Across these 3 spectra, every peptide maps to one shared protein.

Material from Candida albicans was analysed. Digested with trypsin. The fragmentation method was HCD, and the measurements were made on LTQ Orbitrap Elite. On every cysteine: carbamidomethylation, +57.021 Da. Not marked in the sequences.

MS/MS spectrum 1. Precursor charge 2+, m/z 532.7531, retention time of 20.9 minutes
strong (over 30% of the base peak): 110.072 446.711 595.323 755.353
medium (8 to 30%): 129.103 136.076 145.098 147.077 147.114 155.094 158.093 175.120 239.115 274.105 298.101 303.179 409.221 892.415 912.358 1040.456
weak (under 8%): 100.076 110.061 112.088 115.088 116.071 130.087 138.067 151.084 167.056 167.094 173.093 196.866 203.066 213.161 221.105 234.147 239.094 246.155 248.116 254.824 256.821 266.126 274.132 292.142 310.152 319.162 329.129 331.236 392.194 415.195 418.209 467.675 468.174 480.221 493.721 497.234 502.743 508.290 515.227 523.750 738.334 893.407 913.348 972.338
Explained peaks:
- y1 +R, 175.120
- y2 +A, 246.155
- y3 +Y, 409.221
- y4 +V, 508.290
- y5 +S, 595.323
- y6 +C, 755.353
- y7 +H, 892.415
- y7^2+, 446.711
- y8^2+ +T, 497.234
- b2 +AT, 173.093
- b3 +H, 310.152
- y1-NH3, 158.093
- y3-NH3, 392.194
- y6-NH3, 738.334
- b3-H2O, 292.142
- a2, 145.098
- precursor-H2O^2+, 523.750
- int(TH-H2O), 221.105
- int(TH), 239.115
- int(HC), 298.101
- imm. H, 110.072
- imm. R-NH3, 112.088
- imm. Y, 136.076
Proposed sequence: ATHCSVYAR (prob. 99%)

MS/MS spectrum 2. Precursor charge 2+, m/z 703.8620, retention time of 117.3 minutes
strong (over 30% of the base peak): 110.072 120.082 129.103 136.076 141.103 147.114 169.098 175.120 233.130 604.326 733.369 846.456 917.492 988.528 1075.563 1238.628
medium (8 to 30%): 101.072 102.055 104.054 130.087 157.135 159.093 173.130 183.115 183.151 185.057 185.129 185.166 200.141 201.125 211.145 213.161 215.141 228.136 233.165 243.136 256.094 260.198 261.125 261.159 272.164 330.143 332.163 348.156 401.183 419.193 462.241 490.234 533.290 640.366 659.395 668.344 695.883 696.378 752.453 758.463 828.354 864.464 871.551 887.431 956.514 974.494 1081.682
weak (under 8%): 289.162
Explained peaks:
- y1 +R, 175.120
- y2 +N, 289.162
- y4 +ML, 533.290
- y5 +A, 604.326
- y6 +E, 733.369
- y7 +L, 846.456
- y8 +A, 917.492
- y9 +A, 988.528
- y10 +S, 1075.563
- y11 +Y, 1238.628
- y12^2+ +P, 668.344
- b2 +AP, 169.098
- b3 +Y, 332.163
- b4 +S, 419.193
- b5 +A, 490.234
- b4-H2O, 401.183
- a2, 141.103
- a5, 462.241
- int(AL-CO), 157.135
- int(AL), 185.129
- int(LN-CO), 200.141
- int(LE-CO), 215.141
- int(LN), 228.136
- int(PY-CO), 233.130
- int(LE), 243.136
- int(PY), 261.125
- int(PYS), 348.156
- imm. E, 102.055
- imm. M, 104.054
- imm. Y, 136.076
Proposed sequence: APYSAALEAMLNR (prob. 99%)

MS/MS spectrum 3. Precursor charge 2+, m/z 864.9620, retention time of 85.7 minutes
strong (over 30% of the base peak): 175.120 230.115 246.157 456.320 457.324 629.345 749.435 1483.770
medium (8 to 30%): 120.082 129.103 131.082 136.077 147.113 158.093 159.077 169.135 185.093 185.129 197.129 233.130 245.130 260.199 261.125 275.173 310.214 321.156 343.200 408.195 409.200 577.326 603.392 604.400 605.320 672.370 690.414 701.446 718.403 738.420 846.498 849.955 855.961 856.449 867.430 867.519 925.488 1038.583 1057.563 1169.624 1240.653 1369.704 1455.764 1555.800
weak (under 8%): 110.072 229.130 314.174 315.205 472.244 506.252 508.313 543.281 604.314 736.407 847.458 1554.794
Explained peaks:
- y1 +R, 175.120
- y2 +A, 246.157
- y6, 672.370
- y11^2+, 629.345
- b2 +SA, 159.077
- b3 +A, 230.115
- b4 +L, 343.200
- b5 +E, 472.244
- b6 +A, 543.281
- b14, 1483.770
- b15 +A, 1554.794
- y1-NH3, 158.093
- y2-NH3, 229.130
- y8-NH3, 925.488
- y9-NH3, 1038.583
- y10-NH3, 1169.624
- y11-NH3, 1240.653
- y12-NH3, 1369.704
- a2, 131.082
- a4, 315.205
- a14, 1455.764
- precursor-H2O^2+, 855.961
- precursor-NH3^2+, 856.449
- int(PS), 185.093
- int(AL), 185.129
- int(ALE), 314.174
- b15 13C, 1555.800
Proposed sequence: SAALEAMLNRPSLEAR (prob. 99%)

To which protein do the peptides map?
Acyl-coenzyme A oxidase (POX1-3, Q5AJD9).

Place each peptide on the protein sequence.
ATHCSVYAR (203-211), APYSAALEAMLNR (676-688), SAALEAMLNRPSLEAR (679-694).

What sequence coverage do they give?
The coverage comes to 28 of 709 residues, or 4%.